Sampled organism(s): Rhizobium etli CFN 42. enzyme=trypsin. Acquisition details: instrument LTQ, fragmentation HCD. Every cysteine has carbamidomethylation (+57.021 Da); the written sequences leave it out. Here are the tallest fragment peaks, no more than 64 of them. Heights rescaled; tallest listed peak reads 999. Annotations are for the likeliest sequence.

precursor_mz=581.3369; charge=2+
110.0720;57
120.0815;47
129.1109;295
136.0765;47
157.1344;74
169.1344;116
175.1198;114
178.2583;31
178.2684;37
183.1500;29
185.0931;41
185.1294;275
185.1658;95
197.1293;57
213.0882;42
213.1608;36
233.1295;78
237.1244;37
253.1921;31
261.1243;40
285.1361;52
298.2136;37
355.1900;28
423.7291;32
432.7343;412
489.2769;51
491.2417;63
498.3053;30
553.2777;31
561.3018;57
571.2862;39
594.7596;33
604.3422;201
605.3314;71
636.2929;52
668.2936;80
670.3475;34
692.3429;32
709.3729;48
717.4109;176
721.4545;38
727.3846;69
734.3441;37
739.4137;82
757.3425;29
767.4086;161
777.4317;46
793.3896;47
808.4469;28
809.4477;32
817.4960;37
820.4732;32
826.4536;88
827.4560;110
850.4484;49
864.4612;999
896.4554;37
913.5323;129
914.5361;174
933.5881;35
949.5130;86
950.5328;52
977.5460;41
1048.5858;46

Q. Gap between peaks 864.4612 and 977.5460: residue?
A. It works out to 113.0848, which fits leucine or isoleucine (L/I) (residue mass 113.0841).

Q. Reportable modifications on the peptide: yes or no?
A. None.

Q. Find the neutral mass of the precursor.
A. (m/z − 1.00728) × 2 = 1160.659 Da.

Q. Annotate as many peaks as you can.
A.
175.1198  y1+ +R
604.3422  y6+
767.4086  y7+ +Y
864.4612  y8+ +P
432.7343  y8++
977.5460  y9+ +I
489.2769  y9++
1048.5858  y10+ +A
185.1294  b2+ +IA
298.2136  b3+ +I
423.7291  y8-H2O++
157.1344  a2+
233.1295  int PY-CO
261.1243  int PY
136.0765  imm(Y)

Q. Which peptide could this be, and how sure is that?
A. IAIPYGTLSAR
Probability: 0.99
Also possible: n/a

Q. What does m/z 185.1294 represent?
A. mz=185.1294; ion=b2+; description=the first 2 residues (IA), charge 1+

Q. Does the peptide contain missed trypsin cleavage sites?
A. None present.